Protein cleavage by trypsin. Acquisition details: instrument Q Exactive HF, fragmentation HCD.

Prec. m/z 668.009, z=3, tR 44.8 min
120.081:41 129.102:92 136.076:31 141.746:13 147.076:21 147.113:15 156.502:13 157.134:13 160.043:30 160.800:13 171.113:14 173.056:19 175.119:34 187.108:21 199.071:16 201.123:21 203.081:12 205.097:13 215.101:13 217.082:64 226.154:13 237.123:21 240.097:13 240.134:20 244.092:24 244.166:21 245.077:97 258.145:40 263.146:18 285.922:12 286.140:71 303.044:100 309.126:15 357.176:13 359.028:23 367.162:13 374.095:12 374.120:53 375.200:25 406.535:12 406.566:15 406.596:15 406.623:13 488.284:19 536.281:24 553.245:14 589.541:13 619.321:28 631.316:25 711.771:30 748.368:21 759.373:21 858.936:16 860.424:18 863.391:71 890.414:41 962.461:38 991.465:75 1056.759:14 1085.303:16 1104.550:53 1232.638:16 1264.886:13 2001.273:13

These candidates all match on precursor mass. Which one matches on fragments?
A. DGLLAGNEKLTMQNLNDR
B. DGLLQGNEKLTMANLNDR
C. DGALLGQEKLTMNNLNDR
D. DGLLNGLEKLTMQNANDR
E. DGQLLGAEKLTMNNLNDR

A - DGLLAGNEKLTMQNLNDR. b and y ions matched to peaks: 10 for A, 5 for B, 5 for C, 4 for D and 3 for E.

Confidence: very strong
Peak annotations: [(175.12, "y1"), (631.32, "y5"), (759.37, "y6"), (890.41, "y7"), (991.47, "y8"), (1104.55, "y9"), (1232.64, "y10"), (858.94, "y15++"), (173.06, "b2"), (286.14, "b3"), (258.15, "a3")]